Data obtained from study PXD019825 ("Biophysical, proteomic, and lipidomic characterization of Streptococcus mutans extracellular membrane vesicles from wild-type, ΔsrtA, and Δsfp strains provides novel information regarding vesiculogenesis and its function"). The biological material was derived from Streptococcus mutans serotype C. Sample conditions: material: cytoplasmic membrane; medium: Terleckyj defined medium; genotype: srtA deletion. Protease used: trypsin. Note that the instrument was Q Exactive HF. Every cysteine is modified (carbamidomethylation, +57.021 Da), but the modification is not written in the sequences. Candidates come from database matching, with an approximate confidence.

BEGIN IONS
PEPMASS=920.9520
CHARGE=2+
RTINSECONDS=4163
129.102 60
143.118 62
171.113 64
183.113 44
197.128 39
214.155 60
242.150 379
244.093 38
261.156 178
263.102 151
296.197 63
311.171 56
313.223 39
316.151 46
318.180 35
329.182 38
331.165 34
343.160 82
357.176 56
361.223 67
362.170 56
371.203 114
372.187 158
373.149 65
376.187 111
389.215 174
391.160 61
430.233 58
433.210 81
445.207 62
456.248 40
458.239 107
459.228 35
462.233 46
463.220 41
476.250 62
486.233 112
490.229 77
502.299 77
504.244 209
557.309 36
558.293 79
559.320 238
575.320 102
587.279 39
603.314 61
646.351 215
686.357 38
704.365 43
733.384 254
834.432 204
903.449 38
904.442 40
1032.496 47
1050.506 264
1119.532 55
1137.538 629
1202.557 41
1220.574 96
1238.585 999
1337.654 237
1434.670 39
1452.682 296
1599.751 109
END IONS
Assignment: AGIFDVTSESTSSGLQNK 0.99
Modifications: none
Elemental formula: C77H125N21O31
Error: +2.4 ppm
Explained intensity: 84%
Cleavages seen: 13 of 17
Protein's organism: Streptococcus mutans
Residues the ladder does not order: A1-I3, E9-S10, N17-K18
Assigned peaks:
y1-H2O: 129.102
GI-CO internal: 143.118
GI internal: 171.113
a3: 214.155
b3: 242.150
y2: 261.156
FD internal: 263.102
DVT internal: 316.151
GIF internal: 318.180
a4: 361.223
FDV internal: 362.170
y3-H2O: 371.203
y3-NH3: 372.187
IFD internal: 376.187
b4: 389.215
GIFD internal: 433.210
FDVT internal: 463.220
a5: 476.250
b5-H2O: 486.233
y4: 502.299
b5: 504.244
y5: 559.320
a6: 575.320
b6: 603.314
y6: 646.351
b7-H2O: 686.357
b7: 704.365
y7: 733.384
y8: 834.432
y9-H2O: 903.449
y9-NH3: 904.442
y10-H2O: 1032.496
y10: 1050.506
y11-H2O: 1119.532
y11: 1137.538
y12-H2O: 1220.574
y12: 1238.585
y13: 1337.654
b15-H2O: 1434.670
b15: 1452.682
y15: 1599.751